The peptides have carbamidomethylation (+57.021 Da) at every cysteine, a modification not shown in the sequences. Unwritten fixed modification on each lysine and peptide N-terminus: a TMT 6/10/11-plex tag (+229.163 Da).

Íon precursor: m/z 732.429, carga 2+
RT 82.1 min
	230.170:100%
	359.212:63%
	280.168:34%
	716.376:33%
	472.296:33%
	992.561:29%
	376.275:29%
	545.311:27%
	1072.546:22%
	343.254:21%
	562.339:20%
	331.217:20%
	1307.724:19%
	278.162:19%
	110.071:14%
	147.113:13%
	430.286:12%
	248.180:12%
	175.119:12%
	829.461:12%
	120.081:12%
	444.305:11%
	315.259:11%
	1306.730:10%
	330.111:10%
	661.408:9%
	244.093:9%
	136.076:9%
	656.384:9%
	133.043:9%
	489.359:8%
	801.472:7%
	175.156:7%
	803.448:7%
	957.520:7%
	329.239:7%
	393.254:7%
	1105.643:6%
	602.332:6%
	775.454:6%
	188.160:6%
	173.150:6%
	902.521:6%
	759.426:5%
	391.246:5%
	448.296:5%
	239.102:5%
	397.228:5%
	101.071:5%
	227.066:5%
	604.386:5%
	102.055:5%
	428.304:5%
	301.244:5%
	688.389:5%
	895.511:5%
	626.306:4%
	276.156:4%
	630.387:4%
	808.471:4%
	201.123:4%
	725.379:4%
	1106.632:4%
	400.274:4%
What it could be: {"ELPSFVGEK": "confident"}
Modified residues: only the fixed ones; Molecular formula: C62[13C]8H112N12[15N]2O19; Theoretical neutral mass: 1462.8437 Da; Matched intensity: 48%; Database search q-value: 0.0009; Observed mass: 1462.843 Da
Interpreted peaks: immonium E at 102.055; immonium F at 120.081; whole tag at 230.170; a1 at 331.217; b1 at 359.212; y1 at 376.275; a2 at 444.305; b2 at 472.296; y3-NH3 at 545.311; y3 at 562.339; b4 at 656.384; y4 at 661.408; a5 at 775.454; b5 at 803.448; y5 at 808.471; y6 at 895.511; b6 at 902.521; y7 at 992.561; y8 at 1105.643

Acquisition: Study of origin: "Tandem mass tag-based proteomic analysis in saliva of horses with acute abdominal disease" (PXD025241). The sample was obtained from Equus caballus. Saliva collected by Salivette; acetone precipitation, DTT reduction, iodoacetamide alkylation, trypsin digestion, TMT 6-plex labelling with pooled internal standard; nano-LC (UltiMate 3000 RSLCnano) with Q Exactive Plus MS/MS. Sample conditions: material: saliva; mixed conditions: acute abdominal disease and healthy horses with pooled internal standard. For digestion, trypsin was used. Spectra from Q Exactive Plus.